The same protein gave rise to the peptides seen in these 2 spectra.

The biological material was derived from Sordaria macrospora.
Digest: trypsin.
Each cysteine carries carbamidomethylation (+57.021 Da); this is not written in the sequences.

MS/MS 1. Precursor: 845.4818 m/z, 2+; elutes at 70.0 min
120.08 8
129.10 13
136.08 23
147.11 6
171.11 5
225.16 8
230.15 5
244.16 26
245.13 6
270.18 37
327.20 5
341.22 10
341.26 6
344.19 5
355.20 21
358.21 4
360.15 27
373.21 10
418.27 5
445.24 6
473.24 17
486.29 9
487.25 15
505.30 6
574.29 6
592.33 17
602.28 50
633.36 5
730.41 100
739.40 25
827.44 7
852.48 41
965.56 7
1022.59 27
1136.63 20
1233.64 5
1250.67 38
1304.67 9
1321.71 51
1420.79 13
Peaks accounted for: 129.10 [a2] | 147.11 [y1] | 171.11 [int. GI] | 270.18 [b3] | 341.22 [int. GIVA] | 418.27 [y4] | 505.30 [y5] | 592.33 [y6] | 739.40 [y7] | 852.48 [y8] | 965.56 [y9] | 1022.59 [y10] | 1136.63 [y11] | 1233.64 [y12-NH3] | 1250.67 [y12] | 1321.71 [y13]
Assignment: VGIVANNGILFSSSALK
Estimated probability: 99%
Alternatives: nothing close

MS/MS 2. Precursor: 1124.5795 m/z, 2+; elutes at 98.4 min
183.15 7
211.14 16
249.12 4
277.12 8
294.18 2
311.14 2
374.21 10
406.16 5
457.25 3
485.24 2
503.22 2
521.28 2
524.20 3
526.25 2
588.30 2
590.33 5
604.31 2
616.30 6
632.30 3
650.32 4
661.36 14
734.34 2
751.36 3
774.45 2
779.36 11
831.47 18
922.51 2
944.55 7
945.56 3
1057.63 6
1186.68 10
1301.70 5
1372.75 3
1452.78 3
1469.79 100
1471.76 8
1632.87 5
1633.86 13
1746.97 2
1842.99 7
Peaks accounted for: 183.15 [int. PL-CO] | 211.14 [int. PL] | 249.12 [a2] | 277.12 [b2] | 374.21 [int. PLY] | 406.16 [b3] | 503.22 [b4] | 526.25 [int. PADEL] | 588.30 [a5] | 590.33 [y5] | 616.30 [b5] | 661.36 [y6] | 751.36 [a6] | 774.45 [y7] | 779.36 [b6] | 831.47 [y8] | 944.55 [y9] | 1057.63 [y10] | 1186.68 [y11] | 1301.70 [y12] | 1372.75 [y13] | 1452.78 [y14-NH3] | 1469.79 [y14] | 1632.87 [y15] | 1842.99 [y17]
Assignment: FEEPLYPADELLGIASTNLR
Estimated probability: 99%
Alternatives: nothing close

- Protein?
  methylcrotonoyl-CoA carboxylase (SMACR_05026, A0A8S9A7U3).

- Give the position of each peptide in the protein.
  FEEPLYPADELLGIASTNLR (369-388), VGIVANNGILFSSSALK (429-445).

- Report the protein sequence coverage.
  37 of its 613 residues (6%).